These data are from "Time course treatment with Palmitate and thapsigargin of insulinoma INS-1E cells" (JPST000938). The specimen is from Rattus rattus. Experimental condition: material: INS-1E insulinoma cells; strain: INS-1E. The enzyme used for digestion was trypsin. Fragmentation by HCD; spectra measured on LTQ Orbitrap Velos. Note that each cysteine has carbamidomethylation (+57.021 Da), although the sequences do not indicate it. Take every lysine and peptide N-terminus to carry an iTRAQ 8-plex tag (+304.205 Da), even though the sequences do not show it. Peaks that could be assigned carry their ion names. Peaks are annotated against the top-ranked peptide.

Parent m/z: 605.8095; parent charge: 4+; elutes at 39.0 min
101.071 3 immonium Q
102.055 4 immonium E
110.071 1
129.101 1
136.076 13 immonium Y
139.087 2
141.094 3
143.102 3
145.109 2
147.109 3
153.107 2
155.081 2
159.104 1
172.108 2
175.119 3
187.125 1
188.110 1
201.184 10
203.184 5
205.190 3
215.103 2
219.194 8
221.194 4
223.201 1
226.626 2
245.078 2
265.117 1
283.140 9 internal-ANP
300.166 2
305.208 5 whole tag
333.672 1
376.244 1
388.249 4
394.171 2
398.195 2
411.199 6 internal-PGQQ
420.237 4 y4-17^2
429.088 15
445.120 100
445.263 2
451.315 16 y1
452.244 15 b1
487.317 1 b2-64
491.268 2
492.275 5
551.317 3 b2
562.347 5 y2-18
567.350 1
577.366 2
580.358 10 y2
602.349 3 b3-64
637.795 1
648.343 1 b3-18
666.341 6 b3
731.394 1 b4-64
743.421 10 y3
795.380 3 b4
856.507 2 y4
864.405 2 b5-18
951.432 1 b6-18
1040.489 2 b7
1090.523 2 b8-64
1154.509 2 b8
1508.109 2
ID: M(ox)VDESSANPGQQLYEK (0.99)
Mods: oxidation on M1 | Formula: C89[13C]14H166N26[15N]2O36S | Precursor mass error: -2.5 ppm | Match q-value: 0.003 | From protein: Hexokinase-4 (Gck, P17712) | Measured neutral mass: 2419.209 Da